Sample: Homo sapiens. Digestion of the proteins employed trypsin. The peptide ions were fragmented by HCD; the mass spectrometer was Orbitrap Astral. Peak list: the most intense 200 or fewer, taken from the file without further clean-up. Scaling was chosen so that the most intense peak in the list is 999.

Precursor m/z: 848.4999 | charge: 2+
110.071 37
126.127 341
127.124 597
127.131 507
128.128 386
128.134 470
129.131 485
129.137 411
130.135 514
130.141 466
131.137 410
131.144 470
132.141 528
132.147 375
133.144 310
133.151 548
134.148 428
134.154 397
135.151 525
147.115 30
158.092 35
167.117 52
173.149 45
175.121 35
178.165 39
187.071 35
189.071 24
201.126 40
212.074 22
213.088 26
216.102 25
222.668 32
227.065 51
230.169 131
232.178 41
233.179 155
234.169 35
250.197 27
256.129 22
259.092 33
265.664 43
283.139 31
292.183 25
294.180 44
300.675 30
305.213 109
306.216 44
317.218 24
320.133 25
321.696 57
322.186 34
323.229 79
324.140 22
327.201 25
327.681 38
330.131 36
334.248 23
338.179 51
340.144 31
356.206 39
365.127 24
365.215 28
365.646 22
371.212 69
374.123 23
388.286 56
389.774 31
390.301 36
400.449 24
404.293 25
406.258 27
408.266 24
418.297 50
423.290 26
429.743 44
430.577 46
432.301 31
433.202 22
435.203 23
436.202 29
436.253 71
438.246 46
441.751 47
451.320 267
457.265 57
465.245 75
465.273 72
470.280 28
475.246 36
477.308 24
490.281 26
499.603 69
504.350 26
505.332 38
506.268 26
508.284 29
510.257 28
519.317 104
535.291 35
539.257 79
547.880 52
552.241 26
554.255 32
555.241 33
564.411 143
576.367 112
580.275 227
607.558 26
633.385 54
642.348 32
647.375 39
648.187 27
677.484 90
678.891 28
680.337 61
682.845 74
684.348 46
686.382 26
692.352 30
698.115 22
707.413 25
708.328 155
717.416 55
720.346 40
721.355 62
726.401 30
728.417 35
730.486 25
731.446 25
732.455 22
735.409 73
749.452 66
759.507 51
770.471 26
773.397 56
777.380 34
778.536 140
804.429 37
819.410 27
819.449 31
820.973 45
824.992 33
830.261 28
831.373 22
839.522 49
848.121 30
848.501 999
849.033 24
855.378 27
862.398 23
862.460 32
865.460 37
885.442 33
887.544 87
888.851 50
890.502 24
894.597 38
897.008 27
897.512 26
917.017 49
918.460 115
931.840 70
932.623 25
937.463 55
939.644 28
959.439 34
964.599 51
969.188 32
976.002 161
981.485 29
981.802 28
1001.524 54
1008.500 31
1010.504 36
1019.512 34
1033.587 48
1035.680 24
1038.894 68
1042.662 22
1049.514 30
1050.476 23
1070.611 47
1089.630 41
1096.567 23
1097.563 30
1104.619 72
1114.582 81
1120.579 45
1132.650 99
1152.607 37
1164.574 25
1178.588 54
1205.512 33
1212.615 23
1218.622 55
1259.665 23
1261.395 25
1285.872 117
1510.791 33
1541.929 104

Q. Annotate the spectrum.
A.
451.320  y1
564.411  y2
677.484  y3
778.536  y4
389.774  y4++
465.245  b1
580.275  b2
708.328  b3
918.460  b5
1019.512  b6
1114.582  b7-H2O
680.337  a3
848.501  p++
305.213  whole tag
126.127  reporter ion
127.124  reporter ion
127.131  reporter ion
128.128  reporter ion
128.134  reporter ion
129.131  reporter ion
129.137  reporter ion
130.135  reporter ion
130.141  reporter ion
131.137  reporter ion
131.144  reporter ion
132.141  reporter ion
132.147  reporter ion
133.144  reporter ion
133.151  reporter ion
134.148  reporter ion
134.154  reporter ion
135.151  reporter ion
306.216  whole tag isotope

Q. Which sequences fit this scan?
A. (+304.21)-C(+57.02)DQPLTLLK(+304.21)
Match probability: 0.99
Other contenders: nothing close

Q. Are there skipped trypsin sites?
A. None present.

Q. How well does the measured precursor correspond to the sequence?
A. Calculation gives m/z 848.5016, hence an error of -2.0 ppm.